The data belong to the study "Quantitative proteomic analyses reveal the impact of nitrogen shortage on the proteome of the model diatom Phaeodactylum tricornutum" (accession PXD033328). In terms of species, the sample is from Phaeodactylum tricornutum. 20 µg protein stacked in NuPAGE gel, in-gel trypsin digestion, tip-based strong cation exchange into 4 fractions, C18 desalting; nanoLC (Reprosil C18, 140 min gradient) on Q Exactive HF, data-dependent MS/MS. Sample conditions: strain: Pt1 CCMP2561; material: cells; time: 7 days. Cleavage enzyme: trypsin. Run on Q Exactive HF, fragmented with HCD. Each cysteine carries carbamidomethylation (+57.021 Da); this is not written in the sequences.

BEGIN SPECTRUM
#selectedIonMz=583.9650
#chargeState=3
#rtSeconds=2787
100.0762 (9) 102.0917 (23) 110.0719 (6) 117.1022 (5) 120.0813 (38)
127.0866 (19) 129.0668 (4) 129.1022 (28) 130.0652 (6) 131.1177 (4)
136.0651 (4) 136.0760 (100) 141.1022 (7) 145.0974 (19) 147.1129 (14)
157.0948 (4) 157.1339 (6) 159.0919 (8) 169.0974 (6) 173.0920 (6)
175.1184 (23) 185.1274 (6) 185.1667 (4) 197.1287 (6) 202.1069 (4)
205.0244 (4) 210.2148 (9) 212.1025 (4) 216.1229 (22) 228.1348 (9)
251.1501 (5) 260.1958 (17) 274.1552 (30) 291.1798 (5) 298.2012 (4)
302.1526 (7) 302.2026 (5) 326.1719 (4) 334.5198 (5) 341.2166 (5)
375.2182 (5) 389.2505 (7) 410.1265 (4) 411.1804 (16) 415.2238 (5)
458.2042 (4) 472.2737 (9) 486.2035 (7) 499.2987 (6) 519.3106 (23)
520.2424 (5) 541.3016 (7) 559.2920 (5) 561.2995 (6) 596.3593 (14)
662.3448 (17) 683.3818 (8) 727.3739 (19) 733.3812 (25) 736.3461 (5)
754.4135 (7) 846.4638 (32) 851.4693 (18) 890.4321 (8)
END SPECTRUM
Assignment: IHCPDIYPASPPNIR, 0.99
Mods: only the fixed ones
Molecular formula: C78H120N22O22S
Intensity explained: 27%
Backbone bonds with an ion: 8 of 14
From protein: UBC core domain-containing protein (PTTT1_LOCUS10904, A0A8J9S2F5)
Residues: 12-26
Taxon: Phaeodactylum tricornutum
Residues whose order the peaks leave open: I1-H2, P4-I6, S10-P11, P12-I14
What each peak is: 175.1184 [y1]; 499.2987 [y4]; 683.3818 [y6]; 754.4135 [y7]; 851.4693 [y8]; 251.1501 [b2]; 411.1804 [b3]; 736.3461 [b6]; 326.1719 [internal PDI]; 486.2035 [internal CPDI]; 110.0719 [imm(H)]; 136.0760 [imm(Y)]